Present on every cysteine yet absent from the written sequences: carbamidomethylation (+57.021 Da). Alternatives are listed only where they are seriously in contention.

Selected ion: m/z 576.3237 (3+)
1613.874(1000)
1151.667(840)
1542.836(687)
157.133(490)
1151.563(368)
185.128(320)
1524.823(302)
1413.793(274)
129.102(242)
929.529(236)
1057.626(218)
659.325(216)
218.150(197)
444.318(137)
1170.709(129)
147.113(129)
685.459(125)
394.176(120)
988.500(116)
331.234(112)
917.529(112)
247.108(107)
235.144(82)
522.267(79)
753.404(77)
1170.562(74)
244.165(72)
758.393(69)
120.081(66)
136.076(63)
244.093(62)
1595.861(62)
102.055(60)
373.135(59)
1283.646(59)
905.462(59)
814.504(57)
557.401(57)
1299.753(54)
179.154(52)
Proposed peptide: LAENELKDEGAILIAK (prob. 0.99)
Mods: none; Calculated monoisotopic mass: 1725.9513 Da; Mass error: -1.2 ppm; Explained intensity: 67%; Backbone bonds with an ion: 14 of 15; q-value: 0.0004
Fragment assignments: 102.055 Imm-E; 129.102 y1-H2O; 147.113 y1; 157.133 a2; 185.128 b2; 218.150 y2; 244.093 internal EN; 331.234 y3; 373.135 internal ENE; 444.318 y4; 557.401 y5; 685.459 y7; 814.504 y8; 929.529 y9; 1057.626 y10; 1170.562 b11; 1170.709 y11; 1283.646 b12; 1299.753 y12; 1413.793 y13; 1524.823 y14-H2O; 1542.836 y14; 1595.861 y15-H2O; 1613.874 y15

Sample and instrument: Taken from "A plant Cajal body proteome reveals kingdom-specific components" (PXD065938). In terms of species, the sample is from Nicotiana benthamiana. Digestion protease: trypsin. Note that fragments of known charge are reported as if singly charged.